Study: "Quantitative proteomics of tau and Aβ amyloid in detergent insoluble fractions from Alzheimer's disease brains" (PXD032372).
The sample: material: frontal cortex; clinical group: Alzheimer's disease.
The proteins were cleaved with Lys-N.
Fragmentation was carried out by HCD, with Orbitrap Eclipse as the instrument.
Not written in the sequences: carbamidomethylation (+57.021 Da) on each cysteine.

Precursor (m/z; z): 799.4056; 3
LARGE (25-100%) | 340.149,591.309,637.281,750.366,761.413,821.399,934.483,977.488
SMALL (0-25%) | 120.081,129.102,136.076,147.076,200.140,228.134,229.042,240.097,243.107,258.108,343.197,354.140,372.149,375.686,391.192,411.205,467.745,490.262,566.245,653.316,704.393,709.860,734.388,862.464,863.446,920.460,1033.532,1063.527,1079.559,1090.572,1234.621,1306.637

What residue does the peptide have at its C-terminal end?
E, that is, glutamate.

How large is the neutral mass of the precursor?
2395.195 Da, found by subtracting 1.00728 from the m/z and multiplying the difference by 3.

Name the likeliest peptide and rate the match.
KDVPFFEGLEGSIDTGITVSRE
Assignment confidence: 99%

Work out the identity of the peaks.
* 977.488 = y9
* 591.309 = y5
* 761.413 = y7
* 862.464 = y8
* 120.081 = imm. F
* 704.393 = y6
* 343.197 = b3
* 391.192 = y3
* 920.460 = b8
* 1306.637 = b12
* 1033.532 = b9
* 490.262 = y4
* 1234.621 = y12
* 1090.572 = y10
* 734.388 = b6

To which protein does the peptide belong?
A-kinase anchor protein 12 (AKAP12, Q02952), residues 1276 to 1297.